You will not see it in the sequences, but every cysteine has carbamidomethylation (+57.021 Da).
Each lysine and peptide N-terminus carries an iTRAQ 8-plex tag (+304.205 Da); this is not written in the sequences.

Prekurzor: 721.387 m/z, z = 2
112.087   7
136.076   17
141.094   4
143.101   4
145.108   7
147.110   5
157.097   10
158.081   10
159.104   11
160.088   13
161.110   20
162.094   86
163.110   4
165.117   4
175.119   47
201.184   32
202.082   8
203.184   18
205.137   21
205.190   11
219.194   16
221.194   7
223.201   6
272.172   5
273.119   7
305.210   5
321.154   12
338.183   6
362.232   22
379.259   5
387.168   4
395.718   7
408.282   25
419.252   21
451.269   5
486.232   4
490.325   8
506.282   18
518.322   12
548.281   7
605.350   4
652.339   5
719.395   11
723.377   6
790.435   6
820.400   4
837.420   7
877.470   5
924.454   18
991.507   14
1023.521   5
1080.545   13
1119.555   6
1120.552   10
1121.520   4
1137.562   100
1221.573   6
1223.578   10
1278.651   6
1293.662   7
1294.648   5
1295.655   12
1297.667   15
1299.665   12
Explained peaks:
| m/z | ion |
|---|---|
| 112.087 | immonium R-NH3 |
| 136.076 | immonium Y |
| 175.119 | y1 |
| 273.119 | SNA internal |
| 305.210 | cleaved tag |
| 321.154 | y2-NH3 |
| 338.183 | y2 |
| 362.232 | b1 |
| 419.252 | b2 |
| 451.269 | y3 |
| 490.325 | a3 |
| 518.322 | b3 |
| 548.281 | y4-NH3 |
| 605.350 | b4 |
| 652.339 | y5 |
| 719.395 | b5 |
| 723.377 | y6 |
| 790.435 | b6 |
| 820.400 | y7-NH3 |
| 837.420 | y7 |
| 877.470 | b7 |
| 924.454 | y8 |
| 991.507 | b8 |
| 1023.521 | y9 |
| 1080.545 | y10 |
Leading candidate: GGVSNASNLYR, probability 99%
Modified residues: only the fixed ones
Formula: C54[13C]7H100N19[15N]O20
Monoisotopic mass: 1440.7628 Da
Backbone bonds with an ion: 10 of 10
Protein match: NOT2/NOT3/NOT5 C-terminal domain-containing protein (PHATRDRAFT_43176, B7FQW3)
Protein positions: 136-146
Species: Phaeodactylum tricornutum
Neutral mass: 1440.759 Da

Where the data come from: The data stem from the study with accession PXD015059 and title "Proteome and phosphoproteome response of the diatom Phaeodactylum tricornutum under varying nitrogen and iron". In terms of species, the sample is from Phaeodactylum tricornutum. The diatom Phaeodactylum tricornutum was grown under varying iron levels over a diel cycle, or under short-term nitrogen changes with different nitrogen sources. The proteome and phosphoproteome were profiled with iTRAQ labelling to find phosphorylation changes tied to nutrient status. Enzyme: trypsin. Instrument | LTQ Orbitrap Velos.